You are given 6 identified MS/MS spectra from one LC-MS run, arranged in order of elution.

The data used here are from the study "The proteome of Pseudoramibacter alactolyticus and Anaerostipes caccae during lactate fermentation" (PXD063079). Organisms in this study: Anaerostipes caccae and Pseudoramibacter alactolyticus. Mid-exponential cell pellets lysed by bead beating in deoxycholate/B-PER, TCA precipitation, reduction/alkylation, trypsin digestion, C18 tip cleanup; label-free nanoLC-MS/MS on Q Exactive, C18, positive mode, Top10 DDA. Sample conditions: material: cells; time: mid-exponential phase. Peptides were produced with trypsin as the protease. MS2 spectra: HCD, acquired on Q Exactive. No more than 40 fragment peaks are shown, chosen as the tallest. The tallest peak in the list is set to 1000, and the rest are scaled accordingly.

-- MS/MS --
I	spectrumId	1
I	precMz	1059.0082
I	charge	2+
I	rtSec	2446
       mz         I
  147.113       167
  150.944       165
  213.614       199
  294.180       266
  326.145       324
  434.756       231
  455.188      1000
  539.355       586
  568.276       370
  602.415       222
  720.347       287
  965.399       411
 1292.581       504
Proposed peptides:
1) TSHEIQKVEVMDYDFFK via the M+1 peak, probability 90%
Calculated mass: 2114.9983 Da | Observed mass: 2116.002 Da (M+1 peak)
Marked peaks:
ion	m/z
y1	147.113
y2	294.180
y7	965.399
y10	1292.581
b3	326.145
b4	455.188
b5	568.276

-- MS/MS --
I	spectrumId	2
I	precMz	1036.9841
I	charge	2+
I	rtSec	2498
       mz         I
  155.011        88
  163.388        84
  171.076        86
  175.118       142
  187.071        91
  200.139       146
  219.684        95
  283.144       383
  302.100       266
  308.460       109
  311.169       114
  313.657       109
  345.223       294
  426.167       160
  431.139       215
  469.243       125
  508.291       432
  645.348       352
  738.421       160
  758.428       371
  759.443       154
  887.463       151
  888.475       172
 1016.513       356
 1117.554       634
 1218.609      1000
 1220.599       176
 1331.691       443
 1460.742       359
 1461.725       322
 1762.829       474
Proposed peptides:
1) YFDGEELTTEEIHYGLR via the M+1 peak, probability 99%
Calculated mass: 2070.9535 Da | Observed mass: 2071.954 Da (M+1 peak)
Marked peaks:
ion	m/z
y1	175.118
y3	345.223
y4	508.291
y5	645.348
y6	758.428
y7	887.463
y8	1016.513
y9	1117.554
y10	1218.609
y11	1331.691
y12	1460.742
b3	426.167
a2	283.144
GE internal	187.071
DGE internal	302.100
DGEE internal	431.139
y7 isotope	888.475

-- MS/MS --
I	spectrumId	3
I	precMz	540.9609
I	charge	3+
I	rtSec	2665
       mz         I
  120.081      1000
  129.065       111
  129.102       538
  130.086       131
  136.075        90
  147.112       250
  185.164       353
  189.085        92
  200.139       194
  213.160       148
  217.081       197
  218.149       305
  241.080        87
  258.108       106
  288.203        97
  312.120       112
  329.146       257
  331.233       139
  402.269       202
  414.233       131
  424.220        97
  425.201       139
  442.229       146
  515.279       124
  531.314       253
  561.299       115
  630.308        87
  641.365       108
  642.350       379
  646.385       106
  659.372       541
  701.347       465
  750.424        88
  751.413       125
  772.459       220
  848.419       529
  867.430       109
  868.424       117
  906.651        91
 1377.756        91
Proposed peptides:
1) TDAKVDAFIQEALAK via the M+1 peak, probability 99%
Calculated mass: 1618.8566 Da | Observed mass: 1619.861 Da (M+1 peak)
Marked peaks:
ion	m/z
y1	147.112
y2	218.149
y3	331.233
y4	402.269
y5	531.314
y6	659.372
y7	772.459
b2	217.081
b5	515.279
b6	630.308
b7	701.347
b8	848.419
y1-H2O	129.102
y1-NH3	130.086
y2-H2O	200.139
y6-H2O	641.365
y6-NH3	642.350
a2	189.085
QE internal	258.108
QEA internal	329.146
DAKV internal	414.233
IQEA internal	442.229
imm(F)	120.081

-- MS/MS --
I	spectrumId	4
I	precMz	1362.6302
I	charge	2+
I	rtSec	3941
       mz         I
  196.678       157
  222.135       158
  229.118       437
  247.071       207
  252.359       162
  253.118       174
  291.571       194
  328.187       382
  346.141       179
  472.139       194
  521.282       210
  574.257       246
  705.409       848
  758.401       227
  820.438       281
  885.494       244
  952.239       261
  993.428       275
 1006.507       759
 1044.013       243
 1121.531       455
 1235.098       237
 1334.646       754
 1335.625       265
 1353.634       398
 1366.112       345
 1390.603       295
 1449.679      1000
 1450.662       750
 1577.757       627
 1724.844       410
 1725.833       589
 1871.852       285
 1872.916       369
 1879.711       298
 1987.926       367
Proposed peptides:
1) VEVMDYDFFKDNVDWDAIQAFR via the M+1 peak, probability 98%
Calculated mass: 2722.2374 Da | Observed mass: 2723.246 Da (M+1 peak)
Marked peaks:
ion	m/z
y4	521.282
y6	705.409
y7	820.438
y8	1006.507
y9	1121.531
y11	1334.646
y12	1449.679
y13	1577.757
y14	1724.844
b2	229.118
b3	328.187
b5	574.257
precursor-NH3++	1353.634
VMD internal	346.141
y14 isotope	1725.833

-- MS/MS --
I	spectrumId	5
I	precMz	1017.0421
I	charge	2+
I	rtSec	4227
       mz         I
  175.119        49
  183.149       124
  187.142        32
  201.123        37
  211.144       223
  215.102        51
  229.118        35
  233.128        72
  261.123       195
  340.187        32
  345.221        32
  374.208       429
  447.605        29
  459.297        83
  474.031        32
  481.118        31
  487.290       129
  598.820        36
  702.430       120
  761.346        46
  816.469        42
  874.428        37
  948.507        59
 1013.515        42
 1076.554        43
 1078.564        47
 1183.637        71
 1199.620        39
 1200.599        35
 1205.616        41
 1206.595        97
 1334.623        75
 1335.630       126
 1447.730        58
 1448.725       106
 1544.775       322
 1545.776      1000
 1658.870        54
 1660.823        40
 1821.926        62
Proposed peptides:
1) LPYLPLEEEMNPFLGLR via the M+2 peak, probability 99%
Calculated mass: 2030.0547 Da | Observed mass: 2032.070 Da (M+2 peak)
Marked peaks:
ion	m/z
y1	175.119
y3	345.221
y6	702.430
y7	816.469
y9	1076.554
y11	1334.623
y12	1447.730
y13	1544.775
b2	211.144
b3	374.208
b4	487.290
a2	183.149
a4	459.297
PY-CO internal	233.128
PY internal	261.123
PLE internal	340.187
y11 isotope	1335.630
y12 isotope	1448.725
y13 isotope	1545.776

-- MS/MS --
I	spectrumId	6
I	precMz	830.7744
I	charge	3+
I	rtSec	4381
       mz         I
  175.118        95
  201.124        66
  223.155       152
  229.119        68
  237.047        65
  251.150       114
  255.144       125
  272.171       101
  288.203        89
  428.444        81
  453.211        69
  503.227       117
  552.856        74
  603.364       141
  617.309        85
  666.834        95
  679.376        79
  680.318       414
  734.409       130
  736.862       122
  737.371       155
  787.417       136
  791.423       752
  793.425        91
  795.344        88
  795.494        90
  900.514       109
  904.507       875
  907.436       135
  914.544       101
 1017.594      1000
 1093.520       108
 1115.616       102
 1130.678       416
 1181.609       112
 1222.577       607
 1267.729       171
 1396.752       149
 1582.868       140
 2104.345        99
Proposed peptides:
1) KMQDQYISVEHLLLGMFALPR via the M+1 peak, probability 99%
Calculated mass: 2488.2971 Da | Observed mass: 2489.301 Da (M+1 peak)
Marked peaks:
ion	m/z
y1	175.118
y2	272.171
y5	603.364
y6	734.409
y7	791.423
y8	904.507
y9	1017.594
y10	1130.678
y11	1267.729
y12	1396.752
y14	1582.868
b4	503.227
b7	907.436
b9	1093.520
b10	1222.577
b11++	680.318
b12++	736.862
y2-NH3	255.144
IS internal	201.124
HL-CO internal	223.155
VE internal	229.119
HL internal	251.150
SVEH internal	453.211